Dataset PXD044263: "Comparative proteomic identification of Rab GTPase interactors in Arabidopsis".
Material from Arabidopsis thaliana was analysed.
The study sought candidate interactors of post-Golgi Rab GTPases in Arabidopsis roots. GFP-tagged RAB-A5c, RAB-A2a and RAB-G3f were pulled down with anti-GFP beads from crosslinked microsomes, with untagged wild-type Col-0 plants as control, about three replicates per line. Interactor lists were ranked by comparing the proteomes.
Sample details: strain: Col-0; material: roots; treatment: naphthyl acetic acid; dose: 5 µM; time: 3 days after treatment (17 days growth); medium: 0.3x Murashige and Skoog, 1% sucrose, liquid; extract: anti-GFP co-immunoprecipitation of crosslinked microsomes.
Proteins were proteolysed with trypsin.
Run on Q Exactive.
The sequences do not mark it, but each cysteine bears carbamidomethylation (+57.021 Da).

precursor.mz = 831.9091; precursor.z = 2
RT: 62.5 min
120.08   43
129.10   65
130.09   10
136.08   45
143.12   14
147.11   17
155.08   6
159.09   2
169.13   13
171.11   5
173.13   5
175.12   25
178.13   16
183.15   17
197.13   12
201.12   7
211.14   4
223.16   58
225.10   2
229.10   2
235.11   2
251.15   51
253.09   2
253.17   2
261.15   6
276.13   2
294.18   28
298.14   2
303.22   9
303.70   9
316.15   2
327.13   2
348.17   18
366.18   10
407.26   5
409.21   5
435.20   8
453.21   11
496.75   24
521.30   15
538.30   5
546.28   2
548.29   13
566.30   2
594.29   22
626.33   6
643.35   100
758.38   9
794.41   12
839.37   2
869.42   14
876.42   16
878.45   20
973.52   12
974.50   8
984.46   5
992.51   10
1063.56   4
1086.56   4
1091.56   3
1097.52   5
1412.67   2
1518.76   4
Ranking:
1) HLDSILDFQGQDFK (confidence 0.99)
Modified residues: none | Error: -0.8 ppm | Share of listed intensity explained: 47% | Cleavages seen: 10 of 13 | Observed mass: 1661.804 Da | Residues whose order the peaks leave open: H1-L2, F8-Q9, G10-Q11
Ion assignments: 129.10 = y1-H2O, 223.16 = a2, 251.15 = b2, 120.08 = Imm-F, 294.18 = y2, 594.29 = y5, 348.17 = b3-H2O, 147.11 = y1, 869.42 = y7, 548.29 = b5-H2O, 794.41 = b7, 453.21 = b4, 366.18 = b3, 130.09 = y1-NH3, 435.20 = b4-H2O, 409.21 = y3, 984.46 = y8, 1097.52 = y9, 538.30 = a5, 566.30 = b5, 298.14 = internal-LDS-H2O, 1412.67 = y12, 316.15 = internal-LDS